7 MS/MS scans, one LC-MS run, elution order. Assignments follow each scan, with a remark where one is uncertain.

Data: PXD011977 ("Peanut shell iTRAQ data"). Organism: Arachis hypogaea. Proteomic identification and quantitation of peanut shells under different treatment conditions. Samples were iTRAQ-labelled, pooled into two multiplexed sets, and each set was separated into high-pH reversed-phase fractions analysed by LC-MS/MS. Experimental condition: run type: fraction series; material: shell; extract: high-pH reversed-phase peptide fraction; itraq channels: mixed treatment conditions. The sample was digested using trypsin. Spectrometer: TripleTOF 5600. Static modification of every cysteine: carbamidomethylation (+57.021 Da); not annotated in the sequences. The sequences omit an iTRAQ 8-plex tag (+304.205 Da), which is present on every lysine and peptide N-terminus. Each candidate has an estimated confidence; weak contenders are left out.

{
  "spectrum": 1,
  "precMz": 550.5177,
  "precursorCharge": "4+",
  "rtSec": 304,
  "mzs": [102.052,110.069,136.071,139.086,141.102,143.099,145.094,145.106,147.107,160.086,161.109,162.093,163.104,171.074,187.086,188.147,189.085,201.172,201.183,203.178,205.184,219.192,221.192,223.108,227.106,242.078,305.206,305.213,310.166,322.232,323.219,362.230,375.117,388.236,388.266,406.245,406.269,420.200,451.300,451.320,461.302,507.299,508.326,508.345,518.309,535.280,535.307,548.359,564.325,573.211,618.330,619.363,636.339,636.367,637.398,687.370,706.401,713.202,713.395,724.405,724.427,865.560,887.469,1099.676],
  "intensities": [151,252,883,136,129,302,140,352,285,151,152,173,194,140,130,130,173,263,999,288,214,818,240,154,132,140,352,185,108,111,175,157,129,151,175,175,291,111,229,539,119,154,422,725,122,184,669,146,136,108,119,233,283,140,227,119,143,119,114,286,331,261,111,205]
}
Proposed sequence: TETSN(deam)GDSGASYSEGK
Confidence: 45%
Next best: TETSNGDSGASYSEGK isolated at M+1, probability 35%
A deamidated peptide is hard to tell from a heavier isotope of the unmodified one.
Matched peaks, taking the likeliest candidate: tag ion 305.213, y(1) 451.320, a(2) 507.299, y(2) 508.345, b(2) 535.307, b(3)-H2O 618.330, y(3)-H2O 619.363, b(3) 636.339, y(4)-H2O 706.401, y(4) 724.405, y(5) 887.469

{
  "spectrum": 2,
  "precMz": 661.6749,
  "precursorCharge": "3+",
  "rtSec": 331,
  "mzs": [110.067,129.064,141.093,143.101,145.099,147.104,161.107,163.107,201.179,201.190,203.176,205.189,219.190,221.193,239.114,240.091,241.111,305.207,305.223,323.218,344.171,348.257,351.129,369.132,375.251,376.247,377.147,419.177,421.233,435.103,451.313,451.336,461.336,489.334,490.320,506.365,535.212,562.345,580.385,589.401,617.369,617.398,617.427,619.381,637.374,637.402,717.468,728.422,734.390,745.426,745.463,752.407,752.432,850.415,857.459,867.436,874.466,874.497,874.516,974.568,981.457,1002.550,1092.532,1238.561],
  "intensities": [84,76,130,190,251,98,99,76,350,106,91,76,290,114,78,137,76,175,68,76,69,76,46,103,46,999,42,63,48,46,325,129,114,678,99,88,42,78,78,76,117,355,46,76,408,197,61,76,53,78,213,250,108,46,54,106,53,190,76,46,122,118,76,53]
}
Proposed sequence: ALQQEQNN(deam)N(deam)GEK
Confidence: 85%
Next best: ALQQEQNNN(deam)GEK isolated at M+1, probability 10%
Error: -6.9 ppm | Taxon: Arachis hypogaea
Matched peaks, taking the likeliest candidate: a(1) 348.257, b(1) 376.247, y(1) 451.313, a(2) 461.336, b(2) 489.334, y(2)-H2O 562.345, a(3) 589.401, b(3) 617.398, y(3)-H2O 619.381, y(3) 637.374, b(4)-NH3 728.422, y(4)-H2O 734.390, b(4) 745.463, y(4) 752.407, y(5)-NH3 850.415, b(5)-NH3 857.459, y(5) 867.436, b(5) 874.497, b(6) 1002.550, y(7)-NH3 1092.532, y(8) 1238.561

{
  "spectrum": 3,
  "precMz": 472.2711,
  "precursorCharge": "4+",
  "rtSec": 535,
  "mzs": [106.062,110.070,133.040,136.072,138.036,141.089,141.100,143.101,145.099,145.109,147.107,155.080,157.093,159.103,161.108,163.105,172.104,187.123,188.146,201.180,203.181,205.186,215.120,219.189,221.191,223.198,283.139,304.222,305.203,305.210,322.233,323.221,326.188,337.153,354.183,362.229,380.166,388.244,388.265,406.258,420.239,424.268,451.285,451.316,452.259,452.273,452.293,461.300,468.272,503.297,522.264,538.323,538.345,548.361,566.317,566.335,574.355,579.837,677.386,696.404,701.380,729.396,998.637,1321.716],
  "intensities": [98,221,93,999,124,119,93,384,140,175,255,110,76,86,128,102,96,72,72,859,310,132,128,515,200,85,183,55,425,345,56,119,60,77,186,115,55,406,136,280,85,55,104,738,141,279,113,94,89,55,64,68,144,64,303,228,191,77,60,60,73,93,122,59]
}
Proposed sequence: TPAPGQAVYSASK isolated at M+1
Confidence: 55%
Matched peaks: y(3) 2+ 305.203, tag ion 305.210, b(1) 406.258, y(1) 451.316, y(2) 538.345, b(3) 574.355

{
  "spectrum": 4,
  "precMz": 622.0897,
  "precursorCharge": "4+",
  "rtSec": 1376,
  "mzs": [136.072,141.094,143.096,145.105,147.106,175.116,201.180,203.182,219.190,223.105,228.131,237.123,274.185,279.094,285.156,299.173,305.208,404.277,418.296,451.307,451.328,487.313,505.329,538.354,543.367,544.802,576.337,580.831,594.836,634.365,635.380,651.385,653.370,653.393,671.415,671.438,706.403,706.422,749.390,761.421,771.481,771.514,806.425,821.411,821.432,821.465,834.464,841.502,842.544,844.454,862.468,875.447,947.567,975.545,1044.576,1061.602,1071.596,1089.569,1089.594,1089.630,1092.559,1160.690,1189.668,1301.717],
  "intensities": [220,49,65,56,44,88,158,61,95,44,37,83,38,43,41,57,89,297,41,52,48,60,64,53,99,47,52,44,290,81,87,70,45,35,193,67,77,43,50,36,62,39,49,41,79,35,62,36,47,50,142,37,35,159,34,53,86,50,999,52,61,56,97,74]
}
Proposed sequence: RDGQTLNVLVTYDAN(-nh3)SK
Confidence: 70%
Matched peaks: y(2) 538.354, b(2) 576.337, b(8) 2+ 594.836, b(9) 2+ 651.385, y(4) 706.403, b(4) 761.421, y(5) 821.432, b(5)-H2O 844.454, b(5) 862.468, b(6) 975.545, a(7) 1061.602, b(7)-H2O 1071.596, b(7) 1089.594

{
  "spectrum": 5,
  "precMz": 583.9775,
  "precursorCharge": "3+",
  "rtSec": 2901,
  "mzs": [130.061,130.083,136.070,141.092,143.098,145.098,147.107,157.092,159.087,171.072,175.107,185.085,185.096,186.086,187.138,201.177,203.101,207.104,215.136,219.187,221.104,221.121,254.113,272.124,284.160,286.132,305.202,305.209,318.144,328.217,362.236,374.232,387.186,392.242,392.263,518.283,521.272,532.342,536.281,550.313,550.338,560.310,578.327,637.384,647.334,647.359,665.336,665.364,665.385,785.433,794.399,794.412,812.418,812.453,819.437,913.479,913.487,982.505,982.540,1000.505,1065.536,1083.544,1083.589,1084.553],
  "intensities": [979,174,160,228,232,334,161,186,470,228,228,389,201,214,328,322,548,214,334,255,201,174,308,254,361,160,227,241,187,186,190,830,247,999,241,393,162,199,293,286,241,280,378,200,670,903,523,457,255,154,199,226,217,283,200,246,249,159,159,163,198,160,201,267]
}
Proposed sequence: SWSFTSTLITTTT
Confidence: 99%
Error: -1.9 ppm | Cleavage: one end was not made by the enzyme
Matched peaks: y(2)-H2O 203.101, b(1) 392.242, y(5)-H2O 518.283, a(2) 550.338, b(2)-H2O 560.310, b(2) 578.327, b(3)-H2O 647.334, b(3) 665.364, b(4)-H2O 794.412, b(4) 812.418, y(8)-H2O 819.437, b(5) 913.479, b(6)-H2O 982.505, b(6) 1000.505, b(7)-H2O 1083.544

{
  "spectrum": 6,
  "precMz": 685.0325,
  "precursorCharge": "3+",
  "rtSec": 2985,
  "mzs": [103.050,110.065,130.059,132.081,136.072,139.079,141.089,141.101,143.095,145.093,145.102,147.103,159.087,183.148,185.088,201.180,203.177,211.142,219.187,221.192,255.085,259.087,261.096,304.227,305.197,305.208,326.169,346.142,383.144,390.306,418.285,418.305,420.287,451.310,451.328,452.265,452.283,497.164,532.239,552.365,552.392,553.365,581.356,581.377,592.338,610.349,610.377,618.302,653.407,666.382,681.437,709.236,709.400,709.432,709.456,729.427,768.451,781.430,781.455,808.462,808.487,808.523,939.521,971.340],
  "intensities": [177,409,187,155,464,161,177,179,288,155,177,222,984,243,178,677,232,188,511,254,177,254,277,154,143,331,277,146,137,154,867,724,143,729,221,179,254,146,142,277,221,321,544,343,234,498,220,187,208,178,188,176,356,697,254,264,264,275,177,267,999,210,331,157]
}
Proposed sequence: FTGVVMWFNN(deam)TK
Confidence: 55%
Next best: FTGVVMWFN(deam)NTK, probability 45%
Too few site-determining ions to place the modification firmly.
Matched peaks, taking the likeliest candidate: y(1) 451.310, b(1) 452.283, y(2) 552.365, b(3)-H2O 592.338, b(3) 610.349, b(4) 709.432, y(4) 781.430, b(5) 808.487, b(6) 939.521

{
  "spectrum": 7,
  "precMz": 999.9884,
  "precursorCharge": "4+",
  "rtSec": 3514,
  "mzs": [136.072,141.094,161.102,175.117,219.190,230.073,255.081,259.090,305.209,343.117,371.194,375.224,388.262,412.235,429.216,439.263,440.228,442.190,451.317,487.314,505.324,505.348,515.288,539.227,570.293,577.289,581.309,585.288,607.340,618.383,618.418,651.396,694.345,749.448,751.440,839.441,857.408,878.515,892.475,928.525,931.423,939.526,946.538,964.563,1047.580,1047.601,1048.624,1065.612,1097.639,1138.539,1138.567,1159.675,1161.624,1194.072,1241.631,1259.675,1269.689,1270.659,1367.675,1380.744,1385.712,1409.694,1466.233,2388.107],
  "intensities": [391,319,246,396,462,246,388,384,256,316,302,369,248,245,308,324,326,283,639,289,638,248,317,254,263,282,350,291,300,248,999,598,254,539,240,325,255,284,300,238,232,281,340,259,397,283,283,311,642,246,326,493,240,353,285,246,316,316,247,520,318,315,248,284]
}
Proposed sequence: TVIMQSTISDVIQPVGWHEWN(deam)GDFALDTLVYR isolated at M+1
Confidence: 75%
Next best: TVIMQSTISDVIQ(deam)PVGWHEWN(deam)GDFALDTLVYR, probability 10%
A deamidated peptide is hard to tell from a heavier isotope of the unmodified one.
Taxon: Arachis hypogaea
Matched peaks, taking the likeliest candidate: y(1) 175.117, b(2)-H2O 487.314, b(2) 505.324, int PVGWH 577.289, b(3) 618.418, y(5) 651.396, b(4) 749.448, b(6)-H2O 946.538, b(6) 964.563, b(7)-H2O 1047.580, b(7) 1065.612, y(19) 2+ 1138.539, y(20)-NH3 2+ 1194.072, y(12)-NH3 1367.675, b(10) 1380.744, y(24) 2+ 1409.694, y(25) 2+ 1466.233